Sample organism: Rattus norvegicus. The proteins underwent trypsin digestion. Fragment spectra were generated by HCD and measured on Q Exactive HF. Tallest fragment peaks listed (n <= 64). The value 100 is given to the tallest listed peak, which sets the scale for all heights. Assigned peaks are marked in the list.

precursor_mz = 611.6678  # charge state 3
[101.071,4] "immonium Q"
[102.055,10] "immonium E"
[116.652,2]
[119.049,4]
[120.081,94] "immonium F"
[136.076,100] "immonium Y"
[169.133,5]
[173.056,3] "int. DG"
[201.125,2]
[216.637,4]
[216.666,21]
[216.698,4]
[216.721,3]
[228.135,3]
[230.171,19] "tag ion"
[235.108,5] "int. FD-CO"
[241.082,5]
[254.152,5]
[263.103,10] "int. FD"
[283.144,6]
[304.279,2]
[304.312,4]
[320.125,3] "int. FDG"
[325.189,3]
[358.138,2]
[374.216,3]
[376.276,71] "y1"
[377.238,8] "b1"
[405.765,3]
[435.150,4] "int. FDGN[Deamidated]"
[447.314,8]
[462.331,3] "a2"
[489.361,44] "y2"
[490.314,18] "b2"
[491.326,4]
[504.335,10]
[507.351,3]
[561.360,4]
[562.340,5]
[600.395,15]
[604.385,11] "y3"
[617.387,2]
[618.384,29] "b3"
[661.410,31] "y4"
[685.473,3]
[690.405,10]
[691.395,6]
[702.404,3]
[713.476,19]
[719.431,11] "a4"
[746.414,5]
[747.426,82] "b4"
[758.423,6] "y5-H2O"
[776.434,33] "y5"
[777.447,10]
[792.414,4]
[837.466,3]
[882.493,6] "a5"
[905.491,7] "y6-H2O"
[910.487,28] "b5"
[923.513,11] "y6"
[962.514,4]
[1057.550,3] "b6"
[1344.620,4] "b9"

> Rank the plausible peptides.
[TMT6plex]-FLQEYFDGN[Deamidated]LK[TMT6plex]
Confidence: 0.99

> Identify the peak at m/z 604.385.
Assignment for m/z 604.385: y3, i.e. the last 3 residues (NLK), charge 1+.

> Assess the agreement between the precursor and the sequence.
The computed m/z is 611.6660; the error is therefore +2.9 ppm.